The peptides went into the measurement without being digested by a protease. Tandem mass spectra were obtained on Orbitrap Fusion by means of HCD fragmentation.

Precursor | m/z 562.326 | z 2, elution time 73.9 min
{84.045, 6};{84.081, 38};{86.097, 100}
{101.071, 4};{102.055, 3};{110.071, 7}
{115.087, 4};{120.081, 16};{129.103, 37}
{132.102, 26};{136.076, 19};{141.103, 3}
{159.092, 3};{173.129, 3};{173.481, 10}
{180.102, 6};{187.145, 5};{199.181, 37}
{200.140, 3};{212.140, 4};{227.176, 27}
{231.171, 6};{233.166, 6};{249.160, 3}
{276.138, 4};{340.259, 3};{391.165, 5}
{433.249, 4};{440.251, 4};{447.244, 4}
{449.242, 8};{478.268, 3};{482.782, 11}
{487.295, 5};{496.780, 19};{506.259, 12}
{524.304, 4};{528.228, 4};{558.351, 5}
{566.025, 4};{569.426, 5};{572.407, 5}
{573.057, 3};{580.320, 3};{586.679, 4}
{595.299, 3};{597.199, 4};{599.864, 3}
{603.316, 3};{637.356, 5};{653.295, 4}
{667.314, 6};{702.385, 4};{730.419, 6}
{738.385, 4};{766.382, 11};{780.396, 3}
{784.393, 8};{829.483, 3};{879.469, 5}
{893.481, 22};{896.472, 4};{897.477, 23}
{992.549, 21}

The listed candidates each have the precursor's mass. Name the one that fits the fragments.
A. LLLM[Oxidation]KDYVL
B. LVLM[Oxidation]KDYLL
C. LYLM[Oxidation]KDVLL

Answer: A
Match counts for b and y ions: 14 for A, 4 for B and 5 for C.

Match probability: 0.99
Peaks accounted for:
- 84.081: Imm-K-NH3
- 86.097: Imm-L/I
- 132.102: y_1
- 136.076: Imm-Y
- 199.181: a_2
- 227.176: b_2
- 231.171: y_2
- 276.138: M[Oxidation]K internal
- 340.259: b_3
- 391.165: M[Oxidation]KD internal
- 447.244: b_7^2
- 449.242: y_7^2
- 487.295: b_4
- 496.780: b_8^2
- 506.259: KDYV internal
- 637.356: y_5
- 730.419: b_6
- 766.382: y_6-H2O
- 784.393: y_6
- 829.483: b_7-CH4SO
- 879.469: y_7-H2O
- 893.481: b_7
- 897.477: y_7
- 992.549: b_8